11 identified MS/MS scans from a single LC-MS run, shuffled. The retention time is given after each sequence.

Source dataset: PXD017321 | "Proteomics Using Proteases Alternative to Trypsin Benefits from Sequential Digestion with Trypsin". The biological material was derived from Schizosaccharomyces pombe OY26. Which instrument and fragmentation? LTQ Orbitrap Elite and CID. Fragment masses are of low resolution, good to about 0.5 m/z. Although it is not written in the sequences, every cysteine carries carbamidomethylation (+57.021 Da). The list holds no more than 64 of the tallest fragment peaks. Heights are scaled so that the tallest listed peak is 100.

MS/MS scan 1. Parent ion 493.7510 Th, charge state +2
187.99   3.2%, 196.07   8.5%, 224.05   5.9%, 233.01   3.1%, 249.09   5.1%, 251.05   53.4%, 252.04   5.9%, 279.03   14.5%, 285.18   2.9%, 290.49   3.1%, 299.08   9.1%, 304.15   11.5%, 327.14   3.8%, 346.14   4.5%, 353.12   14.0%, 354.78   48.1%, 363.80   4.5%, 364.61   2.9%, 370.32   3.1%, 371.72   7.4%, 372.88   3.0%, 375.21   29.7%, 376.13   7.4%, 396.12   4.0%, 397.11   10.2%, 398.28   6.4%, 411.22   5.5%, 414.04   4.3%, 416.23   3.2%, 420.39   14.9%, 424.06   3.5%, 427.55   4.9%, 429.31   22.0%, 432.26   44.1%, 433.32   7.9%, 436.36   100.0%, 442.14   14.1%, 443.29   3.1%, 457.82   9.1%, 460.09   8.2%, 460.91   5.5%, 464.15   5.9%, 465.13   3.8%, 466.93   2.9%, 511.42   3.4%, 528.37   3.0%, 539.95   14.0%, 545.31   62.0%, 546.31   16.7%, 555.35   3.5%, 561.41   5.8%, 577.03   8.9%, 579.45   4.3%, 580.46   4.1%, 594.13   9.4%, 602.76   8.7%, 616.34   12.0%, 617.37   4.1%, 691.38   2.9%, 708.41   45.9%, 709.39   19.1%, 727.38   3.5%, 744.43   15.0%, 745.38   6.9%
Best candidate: DYYLKRE [0.99]
Annotated peaks: [(304.15, "y(2)"), (432.26, "y(3)"), (545.31, "y(4)"), (708.41, "y(5)"), (354.78, "y(5)++"), (436.36, "y(6)++"), (279.03, "b(2)"), (442.14, "b(3)"), (555.35, "b(4)"), (420.39, "b(6)++"), (528.37, "y(4)-NH3"), (691.38, "y(5)-NH3"), (424.06, "b(3)-H2O"), (251.05, "a(2)"), (433.32, "y(3) isotope"), (443.29, "b(3) isotope"), (546.31, "y(4) isotope"), (709.39, "y(5) isotope")]
RT: 46.6 min

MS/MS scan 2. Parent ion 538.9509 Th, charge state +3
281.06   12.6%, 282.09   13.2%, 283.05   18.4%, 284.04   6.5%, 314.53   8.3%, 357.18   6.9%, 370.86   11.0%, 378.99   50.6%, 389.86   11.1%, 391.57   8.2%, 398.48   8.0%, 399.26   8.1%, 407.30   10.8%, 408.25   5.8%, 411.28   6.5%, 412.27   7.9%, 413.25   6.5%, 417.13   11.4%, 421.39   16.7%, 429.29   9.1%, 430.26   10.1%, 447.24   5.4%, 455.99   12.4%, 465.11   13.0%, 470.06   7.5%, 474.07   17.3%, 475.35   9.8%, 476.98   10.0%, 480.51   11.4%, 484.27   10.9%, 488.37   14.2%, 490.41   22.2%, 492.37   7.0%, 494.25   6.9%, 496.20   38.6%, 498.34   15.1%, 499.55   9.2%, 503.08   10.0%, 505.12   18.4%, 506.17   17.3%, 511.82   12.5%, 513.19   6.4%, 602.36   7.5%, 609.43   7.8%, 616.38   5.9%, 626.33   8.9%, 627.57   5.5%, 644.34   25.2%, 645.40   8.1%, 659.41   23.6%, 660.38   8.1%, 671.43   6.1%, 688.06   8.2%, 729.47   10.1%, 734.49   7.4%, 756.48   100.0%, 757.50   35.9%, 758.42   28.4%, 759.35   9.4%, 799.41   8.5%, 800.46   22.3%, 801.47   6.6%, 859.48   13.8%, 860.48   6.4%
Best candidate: ERMVQNTPGKRVAE [0.99]
Annotated peaks: [(602.36, "y(5)"), (659.41, "y(6)"), (756.48, "y(7)"), (378.99, "y(7)++"), (429.29, "y(8)++"), (496.20, "y(13)+++"), (417.13, "b(3)"), (644.34, "b(5)"), (859.48, "b(7)"), (430.26, "b(7)++"), (626.33, "b(5)-H2O"), (616.38, "a(5)"), (498.34, "b(9)-H2O++ or b(4)-H2O"), (645.40, "b(5) isotope"), (660.38, "y(6) isotope"), (757.50, "y(7) isotope"), (860.48, "b(7) isotope")]
RT: 36.3 min

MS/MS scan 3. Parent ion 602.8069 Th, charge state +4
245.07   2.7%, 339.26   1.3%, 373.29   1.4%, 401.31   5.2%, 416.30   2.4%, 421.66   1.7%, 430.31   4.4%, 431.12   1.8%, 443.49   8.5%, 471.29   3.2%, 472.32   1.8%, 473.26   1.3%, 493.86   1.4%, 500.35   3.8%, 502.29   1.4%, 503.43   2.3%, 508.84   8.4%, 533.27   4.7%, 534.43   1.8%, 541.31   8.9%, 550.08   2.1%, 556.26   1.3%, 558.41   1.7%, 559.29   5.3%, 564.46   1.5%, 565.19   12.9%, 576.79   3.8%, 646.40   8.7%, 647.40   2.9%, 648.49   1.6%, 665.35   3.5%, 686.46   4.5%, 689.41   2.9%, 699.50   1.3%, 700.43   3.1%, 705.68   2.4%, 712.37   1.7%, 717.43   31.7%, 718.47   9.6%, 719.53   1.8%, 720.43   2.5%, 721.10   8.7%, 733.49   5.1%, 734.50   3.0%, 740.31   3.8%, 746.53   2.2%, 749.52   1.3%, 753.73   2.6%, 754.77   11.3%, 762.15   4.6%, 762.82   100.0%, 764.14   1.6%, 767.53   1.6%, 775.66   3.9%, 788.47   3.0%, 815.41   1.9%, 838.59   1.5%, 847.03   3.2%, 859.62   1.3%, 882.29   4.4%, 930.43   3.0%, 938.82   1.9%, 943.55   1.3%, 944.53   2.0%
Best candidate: TRLFNNLFKCDNPAALKEQE [0.99]
Annotated peaks: [(533.27, "y(4)"), (646.40, "y(5)"), (717.43, "y(6)"), (788.47, "y(7)"), (443.49, "y(8)++"), (775.66, "y(13)++"), (746.53, "b(6)"), (430.31, "b(7)++"), (762.82, "b(12)++"), (508.84, "b(12)+++"), (541.31, "b(13)+++"), (754.77, "b(19)+++"), (700.43, "y(6)-NH3"), (534.43, "y(4) isotope"), (647.40, "y(5) isotope"), (718.47, "y(6) isotope")]
RT: 79.4 min

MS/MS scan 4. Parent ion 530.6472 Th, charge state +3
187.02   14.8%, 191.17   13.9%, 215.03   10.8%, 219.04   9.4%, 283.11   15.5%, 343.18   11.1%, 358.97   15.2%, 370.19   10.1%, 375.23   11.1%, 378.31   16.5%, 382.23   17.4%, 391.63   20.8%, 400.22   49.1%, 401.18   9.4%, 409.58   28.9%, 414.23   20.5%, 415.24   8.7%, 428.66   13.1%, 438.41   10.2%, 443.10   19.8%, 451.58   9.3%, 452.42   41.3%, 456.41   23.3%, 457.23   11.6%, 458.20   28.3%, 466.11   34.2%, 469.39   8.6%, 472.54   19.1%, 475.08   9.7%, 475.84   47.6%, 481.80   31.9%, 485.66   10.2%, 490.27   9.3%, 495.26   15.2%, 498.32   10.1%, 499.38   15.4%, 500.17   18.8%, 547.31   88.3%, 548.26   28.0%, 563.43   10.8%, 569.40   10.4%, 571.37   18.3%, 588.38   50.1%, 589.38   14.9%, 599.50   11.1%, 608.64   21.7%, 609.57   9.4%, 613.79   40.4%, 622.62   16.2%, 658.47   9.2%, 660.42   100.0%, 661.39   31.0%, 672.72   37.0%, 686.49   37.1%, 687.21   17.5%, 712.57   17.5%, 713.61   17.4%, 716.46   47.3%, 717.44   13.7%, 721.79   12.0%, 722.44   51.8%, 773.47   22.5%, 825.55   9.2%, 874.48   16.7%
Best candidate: FAKQLKTILGDKVE [0.99]
Annotated peaks: [(375.23, "y(3)"), (490.27, "y(4)"), (547.31, "y(5)"), (660.42, "y(6)"), (773.47, "y(7)"), (874.48, "y(8)"), (622.62, "y(11)++"), (686.49, "y(12)++"), (588.38, "b(5)"), (716.46, "b(6)"), (358.97, "b(6)++"), (466.11, "b(8)++"), (608.64, "b(11)++"), (672.72, "b(12)++"), (571.37, "b(5)-NH3"), (599.50, "b(11)-H2O++"), (191.17, "a(2)"), (481.80, "y(13)+++ or b(13)+++"), (548.26, "y(5) isotope"), (589.38, "b(5) isotope"), (661.39, "y(6) isotope"), (717.44, "b(6) isotope")]
RT: 66.9 min

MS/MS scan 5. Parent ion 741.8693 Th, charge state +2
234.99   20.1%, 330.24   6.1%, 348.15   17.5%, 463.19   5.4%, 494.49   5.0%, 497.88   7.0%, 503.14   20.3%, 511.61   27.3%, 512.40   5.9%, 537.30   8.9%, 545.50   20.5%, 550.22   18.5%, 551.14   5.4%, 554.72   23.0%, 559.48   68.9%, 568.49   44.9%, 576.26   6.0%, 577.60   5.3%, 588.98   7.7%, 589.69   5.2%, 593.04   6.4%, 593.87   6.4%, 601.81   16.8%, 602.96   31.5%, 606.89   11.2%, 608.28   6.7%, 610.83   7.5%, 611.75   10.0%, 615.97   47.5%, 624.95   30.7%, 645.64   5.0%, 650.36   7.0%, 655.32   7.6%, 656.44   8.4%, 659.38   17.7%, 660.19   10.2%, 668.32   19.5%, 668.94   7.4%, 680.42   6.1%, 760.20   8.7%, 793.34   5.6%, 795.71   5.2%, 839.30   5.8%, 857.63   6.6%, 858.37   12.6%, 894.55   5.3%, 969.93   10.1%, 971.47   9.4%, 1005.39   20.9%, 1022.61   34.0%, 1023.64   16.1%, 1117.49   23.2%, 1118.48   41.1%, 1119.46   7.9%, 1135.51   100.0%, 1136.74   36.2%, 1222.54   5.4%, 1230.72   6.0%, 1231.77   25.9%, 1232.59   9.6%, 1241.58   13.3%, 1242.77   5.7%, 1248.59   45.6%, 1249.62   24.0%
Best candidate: QITKSDSDFIISE [0.99]
Annotated peaks: [(234.99, "y(2)"), (348.15, "y(3)"), (608.28, "y(5)"), (1241.58, "y(11)"), (760.20, "b(7)"), (1022.61, "b(9)"), (1135.51, "b(10)"), (568.49, "b(10)++"), (1248.59, "b(11)"), (624.95, "b(11)++"), (668.32, "b(12)++"), (330.24, "y(3)-H2O"), (655.32, "b(6)-H2O"), (858.37, "b(8)-NH3"), (1005.39, "b(9)-NH3"), (1117.49, "b(10)-H2O"), (1118.48, "b(10)-NH3"), (1230.72, "b(11)-H2O"), (1023.64, "b(9) isotope"), (1119.46, "b(10)-NH3 isotope"), (1242.77, "y(11) isotope"), (1249.62, "b(11) isotope")]
RT: 79.3 min

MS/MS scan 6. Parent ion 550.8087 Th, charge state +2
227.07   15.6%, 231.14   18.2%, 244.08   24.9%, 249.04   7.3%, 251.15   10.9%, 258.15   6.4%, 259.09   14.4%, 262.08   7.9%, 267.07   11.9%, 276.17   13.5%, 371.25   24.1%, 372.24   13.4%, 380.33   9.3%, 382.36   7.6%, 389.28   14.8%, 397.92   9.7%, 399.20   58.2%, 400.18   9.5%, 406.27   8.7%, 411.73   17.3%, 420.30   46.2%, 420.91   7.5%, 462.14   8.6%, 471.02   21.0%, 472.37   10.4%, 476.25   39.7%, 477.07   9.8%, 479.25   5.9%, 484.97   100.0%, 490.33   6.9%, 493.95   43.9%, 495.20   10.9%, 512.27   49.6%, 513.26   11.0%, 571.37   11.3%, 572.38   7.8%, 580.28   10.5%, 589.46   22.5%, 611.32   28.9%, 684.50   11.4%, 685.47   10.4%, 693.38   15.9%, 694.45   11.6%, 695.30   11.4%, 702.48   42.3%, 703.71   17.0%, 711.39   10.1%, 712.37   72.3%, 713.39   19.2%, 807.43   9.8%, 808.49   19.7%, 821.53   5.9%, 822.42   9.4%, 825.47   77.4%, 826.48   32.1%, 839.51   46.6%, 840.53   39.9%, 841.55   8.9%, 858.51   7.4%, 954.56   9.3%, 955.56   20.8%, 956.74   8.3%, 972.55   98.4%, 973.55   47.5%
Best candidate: KFLTVLHEN [0.99]
Annotated peaks: [(262.08, "y(2)"), (399.20, "y(3)"), (512.27, "y(4)"), (611.32, "y(5)"), (712.37, "y(6)"), (825.47, "y(7)"), (972.55, "y(8)"), (276.17, "b(2)"), (389.28, "b(3)"), (490.33, "b(4)"), (589.46, "b(5)"), (702.48, "b(6)"), (839.51, "b(7)"), (420.30, "b(7)++"), (484.97, "b(8)++"), (244.08, "y(2)-H2O"), (807.43, "y(7)-H2O"), (954.56, "y(8)-H2O"), (258.15, "b(2)-H2O"), (259.09, "b(2)-NH3"), (371.25, "b(3)-H2O"), (472.37, "b(4)-H2O"), (571.37, "b(5)-H2O"), (684.50, "b(6)-H2O"), (821.53, "b(7)-H2O"), (822.42, "b(7)-NH3"), (400.18, "y(3) isotope"), (513.26, "y(4) isotope"), (713.39, "y(6) isotope"), (826.48, "y(7) isotope"), (973.55, "y(8) isotope")]
RT: 60.2 min

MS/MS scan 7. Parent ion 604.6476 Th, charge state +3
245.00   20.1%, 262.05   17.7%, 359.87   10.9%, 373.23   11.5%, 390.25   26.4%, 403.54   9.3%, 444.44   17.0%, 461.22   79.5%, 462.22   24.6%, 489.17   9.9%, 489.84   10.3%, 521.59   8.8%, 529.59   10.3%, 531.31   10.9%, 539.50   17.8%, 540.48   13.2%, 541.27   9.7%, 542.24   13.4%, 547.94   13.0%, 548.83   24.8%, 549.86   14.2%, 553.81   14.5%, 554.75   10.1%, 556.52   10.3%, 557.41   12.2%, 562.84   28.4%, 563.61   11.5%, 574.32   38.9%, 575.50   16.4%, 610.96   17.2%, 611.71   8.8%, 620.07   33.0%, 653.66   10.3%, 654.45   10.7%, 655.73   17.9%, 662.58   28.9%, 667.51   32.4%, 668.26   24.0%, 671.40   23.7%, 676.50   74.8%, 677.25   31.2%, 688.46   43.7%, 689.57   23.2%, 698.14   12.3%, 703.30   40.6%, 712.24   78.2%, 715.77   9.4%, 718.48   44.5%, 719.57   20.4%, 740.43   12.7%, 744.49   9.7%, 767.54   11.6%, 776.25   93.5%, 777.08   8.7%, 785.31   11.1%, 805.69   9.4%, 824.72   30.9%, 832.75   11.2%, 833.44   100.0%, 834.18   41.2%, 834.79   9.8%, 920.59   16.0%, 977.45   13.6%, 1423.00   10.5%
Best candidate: GLHPSLISDGFNLAKNE [0.99]
Annotated peaks: [(262.05, "y(2)"), (390.25, "y(3)"), (461.22, "y(4)"), (574.32, "y(5)"), (688.46, "y(6)"), (547.94, "y(10)++"), (718.48, "b(7)"), (359.87, "b(7)++"), (403.54, "b(8)++"), (920.59, "b(9)"), (977.45, "b(10)"), (489.17, "b(10)++"), (562.84, "b(11)++"), (620.07, "b(12)++"), (676.50, "b(13)++"), (712.24, "b(14)++"), (776.25, "b(15)++"), (833.44, "b(16)++"), (373.23, "y(3)-NH3"), (671.40, "y(6)-NH3"), (553.81, "b(11)-H2O++"), (610.96, "b(12)-H2O++"), (667.51, "b(13)-H2O++"), (462.22, "y(4) isotope"), (575.50, "y(5) isotope"), (689.57, "y(6) isotope"), (719.57, "b(7) isotope")]
RT: 87.0 min

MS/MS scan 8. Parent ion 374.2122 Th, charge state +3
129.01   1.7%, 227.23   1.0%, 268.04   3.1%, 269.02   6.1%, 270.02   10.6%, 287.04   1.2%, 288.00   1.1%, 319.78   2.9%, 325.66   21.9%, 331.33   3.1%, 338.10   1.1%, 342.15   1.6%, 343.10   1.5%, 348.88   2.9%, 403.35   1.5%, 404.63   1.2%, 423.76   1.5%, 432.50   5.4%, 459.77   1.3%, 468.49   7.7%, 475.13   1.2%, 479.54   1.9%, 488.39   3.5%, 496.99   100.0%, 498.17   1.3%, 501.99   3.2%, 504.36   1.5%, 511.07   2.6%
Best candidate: KGQRFTVRE [0.99]
Annotated peaks: [(270.02, "y(6)+++"), (468.49, "y(7)++"), (496.99, "y(8)++")]
RT: 32.7 min

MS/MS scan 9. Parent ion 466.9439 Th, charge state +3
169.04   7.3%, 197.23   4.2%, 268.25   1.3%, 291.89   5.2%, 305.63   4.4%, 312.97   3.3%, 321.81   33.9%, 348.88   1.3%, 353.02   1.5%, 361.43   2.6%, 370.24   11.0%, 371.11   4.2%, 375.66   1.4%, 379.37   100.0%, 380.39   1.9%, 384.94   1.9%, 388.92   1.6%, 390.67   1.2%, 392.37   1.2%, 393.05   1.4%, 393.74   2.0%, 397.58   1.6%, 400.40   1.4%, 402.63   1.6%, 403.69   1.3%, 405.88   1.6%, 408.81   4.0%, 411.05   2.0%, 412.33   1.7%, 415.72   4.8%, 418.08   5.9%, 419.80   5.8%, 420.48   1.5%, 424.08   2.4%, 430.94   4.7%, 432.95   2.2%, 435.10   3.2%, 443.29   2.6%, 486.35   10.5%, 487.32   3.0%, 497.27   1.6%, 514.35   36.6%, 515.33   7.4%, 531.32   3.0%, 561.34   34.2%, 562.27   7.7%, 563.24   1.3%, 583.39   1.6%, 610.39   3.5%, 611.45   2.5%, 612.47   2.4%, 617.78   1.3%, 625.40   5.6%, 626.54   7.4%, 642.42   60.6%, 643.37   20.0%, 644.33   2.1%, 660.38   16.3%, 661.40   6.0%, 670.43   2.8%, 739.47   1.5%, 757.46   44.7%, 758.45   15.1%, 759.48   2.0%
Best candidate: RKSAAKPVGRTVE [0.99]
Annotated peaks: [(561.34, "y(5)"), (660.38, "y(6)"), (757.46, "y(7)"), (379.37, "y(7)++"), (642.42, "b(6)"), (321.81, "b(6)++"), (419.80, "b(8)++"), (626.54, "b(12)++"), (625.40, "b(6)-NH3"), (370.24, "b(7)++ or y(7)-H2O++"), (486.35, "y(4)-H2O or a(5)"), (514.35, "b(5) or y(10)++"), (562.27, "y(5) isotope"), (643.37, "b(6) isotope"), (661.40, "y(6) isotope"), (758.45, "y(7) isotope")]
RT: 27.1 min

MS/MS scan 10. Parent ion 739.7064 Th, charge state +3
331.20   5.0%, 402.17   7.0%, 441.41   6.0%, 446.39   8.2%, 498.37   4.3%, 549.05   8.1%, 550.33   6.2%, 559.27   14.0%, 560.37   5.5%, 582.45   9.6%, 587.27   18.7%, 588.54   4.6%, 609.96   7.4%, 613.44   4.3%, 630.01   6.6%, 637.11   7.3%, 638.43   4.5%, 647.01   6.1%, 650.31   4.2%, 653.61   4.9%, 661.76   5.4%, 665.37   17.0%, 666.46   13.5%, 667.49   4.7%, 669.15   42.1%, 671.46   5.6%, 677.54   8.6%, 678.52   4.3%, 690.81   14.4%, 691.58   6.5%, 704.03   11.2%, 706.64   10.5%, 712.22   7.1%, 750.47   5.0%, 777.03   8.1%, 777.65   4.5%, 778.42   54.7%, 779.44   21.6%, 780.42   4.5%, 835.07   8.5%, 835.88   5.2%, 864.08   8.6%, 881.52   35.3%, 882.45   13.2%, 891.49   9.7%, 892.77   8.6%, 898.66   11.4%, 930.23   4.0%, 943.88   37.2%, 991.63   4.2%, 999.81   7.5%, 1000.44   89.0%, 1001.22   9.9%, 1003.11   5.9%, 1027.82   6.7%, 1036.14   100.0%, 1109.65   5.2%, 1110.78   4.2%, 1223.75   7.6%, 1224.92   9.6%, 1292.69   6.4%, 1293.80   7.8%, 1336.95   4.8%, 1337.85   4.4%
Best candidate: PVSAFYIPSFNLFGKGCLAE [0.99]
Annotated peaks: [(549.05, "y(5)"), (677.54, "y(6)"), (881.52, "y(8)"), (441.41, "y(8)++"), (777.03, "y(14)++"), (665.37, "b(6)"), (778.42, "b(7)"), (1109.65, "b(10)"), (1223.75, "b(11)"), (669.15, "b(12)++"), (835.07, "b(15)++"), (943.88, "b(17)++"), (1000.44, "b(18)++"), (678.52, "y(6) isotope"), (779.44, "b(7) isotope"), (882.45, "y(8) isotope"), (1110.78, "b(10) isotope")]
RT: 127.3 min

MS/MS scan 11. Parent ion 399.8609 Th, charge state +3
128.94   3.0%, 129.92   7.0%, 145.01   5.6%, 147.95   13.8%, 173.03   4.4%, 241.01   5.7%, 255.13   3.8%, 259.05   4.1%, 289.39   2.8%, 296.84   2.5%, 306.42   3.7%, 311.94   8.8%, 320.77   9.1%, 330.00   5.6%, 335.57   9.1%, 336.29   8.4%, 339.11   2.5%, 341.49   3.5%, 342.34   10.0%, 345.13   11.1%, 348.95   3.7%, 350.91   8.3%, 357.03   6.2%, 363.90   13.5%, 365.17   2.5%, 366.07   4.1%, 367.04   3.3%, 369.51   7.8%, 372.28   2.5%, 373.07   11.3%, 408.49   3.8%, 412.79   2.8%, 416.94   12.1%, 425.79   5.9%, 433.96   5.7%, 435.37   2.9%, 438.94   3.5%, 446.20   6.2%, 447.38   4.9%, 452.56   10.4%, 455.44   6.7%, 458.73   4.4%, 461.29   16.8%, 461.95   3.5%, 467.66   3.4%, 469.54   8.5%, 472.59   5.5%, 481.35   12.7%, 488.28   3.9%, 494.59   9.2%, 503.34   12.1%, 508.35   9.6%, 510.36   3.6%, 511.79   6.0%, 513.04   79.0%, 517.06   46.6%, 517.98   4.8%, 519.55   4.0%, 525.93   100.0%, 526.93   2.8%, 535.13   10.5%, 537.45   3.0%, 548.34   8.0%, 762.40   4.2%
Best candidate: CKNRKYAEE [0.99]
Annotated peaks: [(147.95, "y(1)"), (425.79, "b(6)++"), (461.29, "b(7)++"), (525.93, "b(8)++"), (350.91, "b(8)+++"), (259.05, "y(2)-H2O"), (416.94, "b(6)-H2O++"), (517.06, "b(8)-H2O++")]
RT: 23.4 min